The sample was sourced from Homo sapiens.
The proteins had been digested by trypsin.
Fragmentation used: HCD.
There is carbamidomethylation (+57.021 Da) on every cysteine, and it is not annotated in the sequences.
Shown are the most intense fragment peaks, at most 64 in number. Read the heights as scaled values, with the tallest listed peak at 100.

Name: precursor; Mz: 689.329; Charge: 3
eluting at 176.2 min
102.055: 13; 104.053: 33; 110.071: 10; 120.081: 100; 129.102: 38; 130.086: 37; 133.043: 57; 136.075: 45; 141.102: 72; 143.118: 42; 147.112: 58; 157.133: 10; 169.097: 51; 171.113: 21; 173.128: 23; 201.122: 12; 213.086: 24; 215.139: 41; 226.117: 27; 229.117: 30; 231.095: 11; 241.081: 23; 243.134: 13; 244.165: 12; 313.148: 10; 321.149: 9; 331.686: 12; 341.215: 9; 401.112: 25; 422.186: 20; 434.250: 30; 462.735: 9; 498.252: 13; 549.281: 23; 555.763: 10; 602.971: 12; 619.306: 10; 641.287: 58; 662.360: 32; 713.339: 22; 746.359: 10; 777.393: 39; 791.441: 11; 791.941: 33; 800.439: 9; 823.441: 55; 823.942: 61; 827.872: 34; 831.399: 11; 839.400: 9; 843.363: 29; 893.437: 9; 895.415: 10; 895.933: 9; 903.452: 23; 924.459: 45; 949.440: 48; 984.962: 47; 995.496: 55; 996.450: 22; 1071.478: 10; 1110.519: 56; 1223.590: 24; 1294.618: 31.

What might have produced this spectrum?
PAGSVNDMALDAFDLDRMK
Probability correct: 0.99

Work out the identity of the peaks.
104.053 is imm(M), 120.081 is imm(F), 129.102 is y1-H2O, 130.086 is y1-NH3, 141.102 is a2, 147.112 is y1, 169.097 is b2, 201.122 is internal-LD-CO, 226.117 is b3, 229.117 is internal-LD, 313.148 is b4, 331.686 is y5(2+), 434.250 is y3, 462.735 is y7(2+), 498.252 is y8(2+), 549.281 is y4, 555.763 is y9(2+), 641.287 is b7, 662.360 is y5, 713.339 is y12(2+), 777.393 is y6, 827.872 is y14(2+), 843.363 is b9, 924.459 is y7, 949.440 is y17(2+), 984.962 is y18(2+), 995.496 is y8, 1071.478 is b11, 1110.519 is y9, 1223.590 is y10

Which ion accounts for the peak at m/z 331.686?
Peak at m/z 331.686, assigned y5(2+): the last 5 residues (LDRMK), charge 2+.

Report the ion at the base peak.
m/z 120.081 is labelled imm(F), which refers to the immonium ion of phenylalanine.